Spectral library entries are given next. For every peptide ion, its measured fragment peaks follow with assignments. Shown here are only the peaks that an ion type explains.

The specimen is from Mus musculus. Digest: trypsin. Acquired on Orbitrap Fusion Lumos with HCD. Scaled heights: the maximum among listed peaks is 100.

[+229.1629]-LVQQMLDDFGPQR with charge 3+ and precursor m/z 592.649
m/z 120.081 | abundance 15 | ann imm F
m/z 158.092 | abundance 3 | ann y1-NH3
m/z 175.119 | abundance 13 | ann y1
m/z 200.619 | abundance 2 | ann y3²⁺
m/z 226.118 | abundance 10 | ann int PQ
m/z 229.118 | abundance 4 | ann int LD
m/z 230.170 | abundance 12 | ann whole tag
m/z 283.140 | abundance 2 | ann int GPQ
m/z 286.151 | abundance 3 | ann y2-NH3
m/z 303.178 | abundance 2 | ann y2
m/z 315.259 | abundance 10 | ann a1
m/z 343.254 | abundance 39 | ann b1
m/z 344.145 | abundance 3 | ann int LDD
m/z 383.204 | abundance 14 | ann y3-NH3
m/z 400.230 | abundance 11 | ann y3
m/z 414.328 | abundance 7 | ann a2
m/z 435.151 | abundance 2 | ann int DDFG
m/z 440.225 | abundance 15 | ann y4-NH3
m/z 442.323 | abundance 76 | ann b2
m/z 457.252 | abundance 37 | ann y4
m/z 542.386 | abundance 7 | ann a3
m/z 570.381 | abundance 83 | ann b3
m/z 587.294 | abundance 7 | ann y5-NH3
m/z 604.320 | abundance 79 | ann y5
m/z 670.445 | abundance 20 | ann a4
m/z 681.413 | abundance 6 | ann b4-NH3
m/z 698.440 | abundance 100 | ann b4
m/z 702.320 | abundance 3 | ann y6-NH3
m/z 719.347 | abundance 42 | ann y6
m/z 801.486 | abundance 8 | ann a5
m/z 812.454 | abundance 6 | ann b5-NH3
m/z 816.363 | abundance 5 | ann y7-H2O
m/z 817.349 | abundance 3 | ann y7-NH3
m/z 829.480 | abundance 27 | ann b5
m/z 834.374 | abundance 62 | ann y7
m/z 929.444 | abundance 3 | ann y8-H2O
m/z 930.431 | abundance 3 | ann y8-NH3
m/z 947.458 | abundance 46 | ann y8
m/z 1078.498 | abundance 15 | ann y9
m/z 1172.619 | abundance 6 | ann b8
Reliability: very high

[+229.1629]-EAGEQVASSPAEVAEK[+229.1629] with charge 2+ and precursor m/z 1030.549
m/z 169.097 | abundance 4 | ann int PA
m/z 230.170 | abundance 86 | ann whole tag
m/z 298.140 | abundance 14 | ann int PAE
m/z 331.218 | abundance 21 | ann a1
m/z 359.213 | abundance 47 | ann b1
m/z 376.276 | abundance 55 | ann y1
m/z 397.208 | abundance 5 | ann int PAEV
m/z 402.255 | abundance 11 | ann a2
m/z 430.250 | abundance 27 | ann b2
m/z 487.271 | abundance 19 | ann b3
m/z 505.319 | abundance 35 | ann y2
m/z 576.355 | abundance 52 | ann y3
m/z 588.319 | abundance 20 | ann a4
m/z 616.314 | abundance 59 | ann b4
m/z 675.424 | abundance 32 | ann y4
m/z 716.378 | abundance 24 | ann a5
m/z 744.373 | abundance 100 | ann b5
m/z 804.466 | abundance 13 | ann y5
m/z 815.444 | abundance 18 | ann a6
m/z 843.441 | abundance 60 | ann b6
m/z 875.504 | abundance 4 | ann y6
m/z 914.478 | abundance 45 | ann b7
m/z 972.556 | abundance 59 | ann y7
m/z 983.499 | abundance 9 | ann b8-H2O
m/z 984.501 | abundance 10 | ann b8-H2O iso1
m/z 1001.510 | abundance 29 | ann b8
m/z 1022.045 | abundance 20 | ann prec-NH3²⁺
m/z 1059.588 | abundance 21 | ann y8
m/z 1070.531 | abundance 21 | ann b9-H2O
m/z 1088.542 | abundance 24 | ann b9
m/z 1089.544 | abundance 26 | ann b9 iso1
m/z 1146.620 | abundance 28 | ann y9
m/z 1147.622 | abundance 30 | ann y9 iso1
m/z 1217.657 | abundance 29 | ann y10
m/z 1218.660 | abundance 43 | ann y10 iso1
m/z 1256.630 | abundance 5 | ann b11
m/z 1316.726 | abundance 8 | ann y11
m/z 1368.660 | abundance 5 | ann b12-NH3
m/z 1385.674 | abundance 12 | ann b12
m/z 1556.789 | abundance 7 | ann y13-NH3
Reliability: very high

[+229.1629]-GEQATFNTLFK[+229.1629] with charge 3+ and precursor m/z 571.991
m/z 120.081 | abundance 32 | ann imm F
m/z 198.087 | abundance 5 | ann int NT-H2O
m/z 216.098 | abundance 6 | ann int NT
m/z 221.129 | abundance 4 | ann int TF-CO
m/z 230.170 | abundance 12 | ann whole tag
m/z 249.124 | abundance 2 | ann int TF
m/z 262.119 | abundance 4 | ann int FN
m/z 287.192 | abundance 2 | ann b1
m/z 345.156 | abundance 3 | ann int TFN-H2O
m/z 363.167 | abundance 2 | ann int TFN
m/z 376.276 | abundance 36 | ann y1
m/z 388.240 | abundance 3 | ann a2
m/z 416.235 | abundance 12 | ann b2
m/z 516.299 | abundance 6 | ann a3
m/z 523.345 | abundance 100 | ann y2
m/z 544.294 | abundance 34 | ann b3
m/z 587.336 | abundance 12 | ann a4
m/z 615.331 | abundance 40 | ann b4
m/z 636.429 | abundance 24 | ann y3
m/z 688.383 | abundance 12 | ann a5
m/z 698.368 | abundance 30 | ann b5-H2O
m/z 716.378 | abundance 48 | ann b5
m/z 737.477 | abundance 10 | ann y4
m/z 833.509 | abundance 4 | ann y5-H2O
m/z 834.494 | abundance 4 | ann y5-NH3
m/z 835.452 | abundance 8 | ann a6
m/z 845.436 | abundance 5 | ann b6-H2O
m/z 851.519 | abundance 7 | ann y5
m/z 863.446 | abundance 16 | ann b6
m/z 949.495 | abundance 2 | ann a7
m/z 977.489 | abundance 16 | ann b7
m/z 981.562 | abundance 2 | ann y6-NH3
m/z 998.587 | abundance 2 | ann y6
m/z 1050.542 | abundance 2 | ann a8
m/z 1060.526 | abundance 9 | ann b8-H2O
m/z 1078.537 | abundance 3 | ann b8
Reliability: very high